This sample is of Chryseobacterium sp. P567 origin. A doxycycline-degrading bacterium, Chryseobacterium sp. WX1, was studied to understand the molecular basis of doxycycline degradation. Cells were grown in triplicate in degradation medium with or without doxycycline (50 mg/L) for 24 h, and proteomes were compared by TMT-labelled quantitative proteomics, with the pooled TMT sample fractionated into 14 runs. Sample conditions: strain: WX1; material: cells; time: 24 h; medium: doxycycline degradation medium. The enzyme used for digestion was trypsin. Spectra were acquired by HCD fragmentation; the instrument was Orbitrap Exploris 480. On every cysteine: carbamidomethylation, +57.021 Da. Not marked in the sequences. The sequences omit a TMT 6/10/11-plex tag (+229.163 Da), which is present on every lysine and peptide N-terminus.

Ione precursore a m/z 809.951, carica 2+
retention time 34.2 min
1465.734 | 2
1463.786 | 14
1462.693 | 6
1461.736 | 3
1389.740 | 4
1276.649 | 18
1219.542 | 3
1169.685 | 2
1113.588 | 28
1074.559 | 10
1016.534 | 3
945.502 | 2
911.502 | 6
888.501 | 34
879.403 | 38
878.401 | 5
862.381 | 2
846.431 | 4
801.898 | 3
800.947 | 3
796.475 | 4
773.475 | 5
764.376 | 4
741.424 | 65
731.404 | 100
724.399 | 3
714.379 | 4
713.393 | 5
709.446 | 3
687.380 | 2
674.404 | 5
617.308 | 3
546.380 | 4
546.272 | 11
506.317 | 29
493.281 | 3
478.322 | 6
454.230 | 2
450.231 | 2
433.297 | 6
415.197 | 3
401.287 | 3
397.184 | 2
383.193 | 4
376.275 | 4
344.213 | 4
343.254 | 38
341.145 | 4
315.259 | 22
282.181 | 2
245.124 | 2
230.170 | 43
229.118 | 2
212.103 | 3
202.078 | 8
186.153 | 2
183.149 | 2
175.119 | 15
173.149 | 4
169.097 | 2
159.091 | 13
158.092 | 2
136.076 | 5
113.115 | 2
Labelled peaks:
136.076	imm(Y)
158.092	y1-NH3
169.097	int. PA
175.119	y1
230.170	cleaved tag
245.124	y2-NH3
282.181	int. PLA
315.259	a1
343.254	b1
383.193	int. PAVD
450.231	y4
478.322	a2
506.317	b2
674.404	b4
713.393	y7-H2O
714.379	y7-NH3
731.404	y7
773.475	b5
800.947	p-H2O 2+
846.431	y8
888.501	b6
945.502	y9
1016.534	y10
1113.588	y11
1169.685	b9
1276.649	y12
Top candidate: IYPAVDPLASTSR - 0.99
Modifications: only the fixed ones
Elemental formula: C70[13C]4H120N17[15N]O22
Share of listed intensity explained: 60%
Bonds covered: 8 of 12
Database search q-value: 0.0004
Measured neutral mass: 1617.887 Da
Order not fixed by the main ion series: P7-A9, S10-S12